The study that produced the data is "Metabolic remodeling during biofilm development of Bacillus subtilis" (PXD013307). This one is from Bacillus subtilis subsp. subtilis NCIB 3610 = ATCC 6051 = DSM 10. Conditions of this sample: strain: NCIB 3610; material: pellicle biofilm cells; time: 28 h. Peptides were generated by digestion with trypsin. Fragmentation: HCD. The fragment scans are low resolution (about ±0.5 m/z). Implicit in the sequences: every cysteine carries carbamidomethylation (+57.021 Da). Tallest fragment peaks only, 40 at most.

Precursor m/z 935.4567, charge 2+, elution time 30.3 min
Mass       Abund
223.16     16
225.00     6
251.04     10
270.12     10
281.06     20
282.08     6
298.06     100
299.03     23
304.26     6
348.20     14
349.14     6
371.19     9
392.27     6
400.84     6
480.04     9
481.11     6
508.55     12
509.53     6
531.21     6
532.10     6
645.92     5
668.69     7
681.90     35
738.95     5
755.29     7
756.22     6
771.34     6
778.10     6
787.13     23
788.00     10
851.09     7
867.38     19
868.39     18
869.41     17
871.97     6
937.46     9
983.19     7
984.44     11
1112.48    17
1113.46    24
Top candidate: HCPIHIEDISHLNER
Estimated probability: 0.99
Mods: only the fixed ones
Chemical formula: C79H124N26O25S
Monoisotopic mass: 1868.8952 Da
Intensity explained: 51%
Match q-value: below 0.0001
Species: Bacillus subtilis
Precursor neutral mass: 1868.899 Da
Fragment assignments: 298.06 b(2)+; 681.90 y(11)++; 787.13 y(13)++; 281.06 b(2)-NH3+; 867.38 y(14)++; 868.39 y(7)+; 1112.48 y(9)+; 984.44 b(8)-H2O+; 270.12 a(2)+; 755.29 y(6)+; 531.21 y(4)+; 304.26 y(2)+